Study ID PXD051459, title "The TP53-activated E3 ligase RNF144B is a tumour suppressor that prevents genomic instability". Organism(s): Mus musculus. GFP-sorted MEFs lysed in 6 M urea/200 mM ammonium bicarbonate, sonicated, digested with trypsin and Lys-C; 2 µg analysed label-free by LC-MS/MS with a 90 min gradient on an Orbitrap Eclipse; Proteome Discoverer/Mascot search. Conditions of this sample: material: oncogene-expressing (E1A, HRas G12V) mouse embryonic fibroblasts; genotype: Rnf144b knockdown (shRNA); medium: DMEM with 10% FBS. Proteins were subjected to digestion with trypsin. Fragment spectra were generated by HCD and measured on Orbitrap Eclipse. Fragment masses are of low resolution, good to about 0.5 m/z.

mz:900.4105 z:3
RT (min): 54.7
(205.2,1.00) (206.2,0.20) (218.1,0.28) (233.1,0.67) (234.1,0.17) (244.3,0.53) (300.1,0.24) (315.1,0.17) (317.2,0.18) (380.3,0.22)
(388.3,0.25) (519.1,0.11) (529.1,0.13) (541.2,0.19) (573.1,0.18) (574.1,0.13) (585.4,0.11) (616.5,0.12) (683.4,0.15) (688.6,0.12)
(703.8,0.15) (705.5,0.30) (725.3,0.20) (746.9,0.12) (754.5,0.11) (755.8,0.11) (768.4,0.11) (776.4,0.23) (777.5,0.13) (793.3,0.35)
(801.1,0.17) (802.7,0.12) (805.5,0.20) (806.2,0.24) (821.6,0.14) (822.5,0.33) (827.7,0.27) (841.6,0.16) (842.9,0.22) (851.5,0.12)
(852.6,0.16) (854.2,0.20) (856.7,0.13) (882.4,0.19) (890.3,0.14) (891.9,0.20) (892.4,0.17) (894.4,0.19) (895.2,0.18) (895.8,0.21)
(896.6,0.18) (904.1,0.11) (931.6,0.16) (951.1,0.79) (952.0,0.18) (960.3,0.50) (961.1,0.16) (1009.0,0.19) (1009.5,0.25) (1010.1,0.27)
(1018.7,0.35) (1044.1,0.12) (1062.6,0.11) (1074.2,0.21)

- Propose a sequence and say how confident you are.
  - TMFSSEVQFGHAGAC(cam)ANQASETAVAK, probability 0.99

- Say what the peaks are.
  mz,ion
218.1,y2
317.2,y3
388.3,y4
705.5,y7
776.4,y8
1018.7,y10
793.3,y16^2
895.8,y18^2
1009.5,y20^2
233.1,b2
380.3,b3
683.4,b6
806.2,b15^2
841.6,b16^2
205.2,a2
777.5,y8+i

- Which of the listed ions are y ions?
  y2, y3, y4, y7, y8, y10, y16, y18 and y20.

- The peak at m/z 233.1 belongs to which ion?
  The peak at m/z 233.1 comes from b2, that is, the first 2 residues (TM), charge 1+.